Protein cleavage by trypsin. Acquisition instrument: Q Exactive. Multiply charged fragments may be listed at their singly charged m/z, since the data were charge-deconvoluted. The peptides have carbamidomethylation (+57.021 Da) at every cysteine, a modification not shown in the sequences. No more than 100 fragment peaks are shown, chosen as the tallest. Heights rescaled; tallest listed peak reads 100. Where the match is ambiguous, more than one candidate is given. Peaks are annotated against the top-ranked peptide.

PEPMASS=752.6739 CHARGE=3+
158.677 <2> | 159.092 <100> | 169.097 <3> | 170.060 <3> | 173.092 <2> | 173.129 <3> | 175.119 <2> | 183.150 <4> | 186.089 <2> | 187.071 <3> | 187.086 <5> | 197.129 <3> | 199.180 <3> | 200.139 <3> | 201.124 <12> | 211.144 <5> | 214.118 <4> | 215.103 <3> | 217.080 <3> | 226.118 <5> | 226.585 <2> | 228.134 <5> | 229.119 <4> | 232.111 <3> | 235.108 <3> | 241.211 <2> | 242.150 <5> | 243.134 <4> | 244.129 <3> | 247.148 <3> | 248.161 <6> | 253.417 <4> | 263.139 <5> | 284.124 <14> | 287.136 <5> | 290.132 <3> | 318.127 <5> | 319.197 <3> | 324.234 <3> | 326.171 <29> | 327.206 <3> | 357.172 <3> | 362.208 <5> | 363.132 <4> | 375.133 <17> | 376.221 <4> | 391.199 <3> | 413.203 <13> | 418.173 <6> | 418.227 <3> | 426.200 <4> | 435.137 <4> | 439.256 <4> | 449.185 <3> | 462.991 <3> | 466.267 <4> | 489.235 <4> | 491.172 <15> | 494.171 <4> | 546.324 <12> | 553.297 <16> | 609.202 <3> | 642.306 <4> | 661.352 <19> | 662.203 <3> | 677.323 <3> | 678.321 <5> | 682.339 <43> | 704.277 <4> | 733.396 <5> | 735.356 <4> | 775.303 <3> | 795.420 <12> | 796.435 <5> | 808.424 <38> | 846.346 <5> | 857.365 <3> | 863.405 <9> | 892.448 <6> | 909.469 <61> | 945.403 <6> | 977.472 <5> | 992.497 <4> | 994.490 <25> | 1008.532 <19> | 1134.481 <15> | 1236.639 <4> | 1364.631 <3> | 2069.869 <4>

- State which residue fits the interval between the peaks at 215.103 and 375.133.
  The residue matching the gap of 160.030 is cysteine (C) with carbamidomethylation, residue mass 160.031.

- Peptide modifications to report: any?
  No, none to report.

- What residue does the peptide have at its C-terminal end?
  That is leucine or isoleucine (L/I).

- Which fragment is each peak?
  {"immonium W": 159.092, "y7+": 808.424, "y8+": 994.490, "y6+": 661.352, "b3+": 375.133, "y5+": 546.324, "y14++": 863.405, "b9+": 945.403, "internal TGQ": 287.136, "y2-H2O+": 242.150, "y8-NH3+": 977.472, "y2-NH3+": 243.134, "y8-NH3++": 489.235, "y11-H2O+": 1364.631, "y4+": 418.227, "internal WFD": 449.185, "internal FDK": 391.199, "b2+": 215.103}

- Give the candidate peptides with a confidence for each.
  VDCVGDDIAWMWFDKTGQL 0.99

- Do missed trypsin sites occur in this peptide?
  1, on the C-terminal side of K15.